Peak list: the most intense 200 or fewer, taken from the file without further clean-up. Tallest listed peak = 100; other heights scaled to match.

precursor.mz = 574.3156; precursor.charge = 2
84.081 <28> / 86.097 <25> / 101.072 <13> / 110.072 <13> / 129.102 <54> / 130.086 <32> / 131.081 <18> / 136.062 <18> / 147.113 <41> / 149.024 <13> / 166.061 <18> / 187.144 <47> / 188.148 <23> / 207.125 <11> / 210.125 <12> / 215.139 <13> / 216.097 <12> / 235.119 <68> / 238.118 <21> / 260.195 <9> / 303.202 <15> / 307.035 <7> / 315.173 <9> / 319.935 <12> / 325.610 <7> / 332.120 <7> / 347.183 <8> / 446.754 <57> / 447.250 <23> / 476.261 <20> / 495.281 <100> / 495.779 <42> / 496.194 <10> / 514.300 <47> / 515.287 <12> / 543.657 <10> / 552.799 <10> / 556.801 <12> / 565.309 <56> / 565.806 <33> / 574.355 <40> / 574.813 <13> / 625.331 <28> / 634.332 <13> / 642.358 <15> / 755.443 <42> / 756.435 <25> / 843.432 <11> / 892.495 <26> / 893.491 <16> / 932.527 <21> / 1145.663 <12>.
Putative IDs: {"GTPHIQPNGVK": "almost certain"}
Modified residues: none | Elemental formula: C50H82N16O15 | Precursor mass error: +1.8 ppm | Explained intensity: 67% | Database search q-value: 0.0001
Identified fragments:
- y9++, 495.281
- int. PH, 235.119
- y8++, 446.754
- precursor-H2O++, 565.309
- y1-H2O, 129.102
- y5, 514.300
- y9++ isotope, 495.779
- y7, 755.443
- y1, 147.113
- precursor-H2O++ isotope, 565.806
- y1-NH3, 130.086
- y6-NH3, 625.331
- imm. K-NH3, 84.081
- y8, 892.495
- imm. L/I, 86.097
- b3-H2O, 238.118
- int. PHIQ, 476.261
- a2, 131.081
- y8 isotope, 893.491
- y3, 303.202
- y6, 642.358
- imm. Q, 101.072
- b6, 634.332
- imm. H, 110.072
- int. PH-CO, 207.125

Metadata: Organism of origin: Staphylococcus aureus. The study examines how the atypical small RNA RsaC of Staphylococcus aureus controls the oxidative stress response, manganese import and nutritional immunity. Label-free proteomics compared cytoplasmic proteins of tested strains grown for 6 h in BHI or in manganese-depleted (chelex-treated) BHI with or without added MnCl2. Recorded for this sample: material: cytoplasmic proteins; method: label-free nanoLC-MS/MS. The protein sample was treated with trypsin for digestion.